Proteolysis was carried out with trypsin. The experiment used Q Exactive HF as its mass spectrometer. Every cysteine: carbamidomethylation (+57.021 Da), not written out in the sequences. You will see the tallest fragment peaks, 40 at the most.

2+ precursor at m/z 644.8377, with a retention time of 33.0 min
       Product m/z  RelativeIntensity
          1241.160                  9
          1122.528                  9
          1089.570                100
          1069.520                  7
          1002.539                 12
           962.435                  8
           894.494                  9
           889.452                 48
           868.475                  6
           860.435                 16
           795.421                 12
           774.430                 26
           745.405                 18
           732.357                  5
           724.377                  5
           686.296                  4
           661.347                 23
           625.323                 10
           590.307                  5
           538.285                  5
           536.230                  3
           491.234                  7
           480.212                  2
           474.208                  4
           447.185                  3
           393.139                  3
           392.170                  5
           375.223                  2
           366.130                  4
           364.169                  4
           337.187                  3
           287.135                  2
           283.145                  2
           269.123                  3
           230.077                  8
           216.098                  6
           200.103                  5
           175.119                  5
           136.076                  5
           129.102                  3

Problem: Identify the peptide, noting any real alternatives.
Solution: AQSIDLAVVGCR
Probability correct: 99%
Alternative assignments: nothing close

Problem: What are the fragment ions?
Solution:
- y1, 175.119
- b2, 200.103
- QS internal, 216.098
- b3-H2O, 269.123
- b3, 287.135
- y3, 392.170
- y4-NH3, 474.208
- y4, 491.234
- y5, 590.307
- y6, 661.347
- y7, 774.430
- y8, 889.452
- y9, 1002.539
- y10, 1089.570

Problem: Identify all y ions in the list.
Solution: y1, y3, y4, y5, y6, y7, y8, y9 and y10.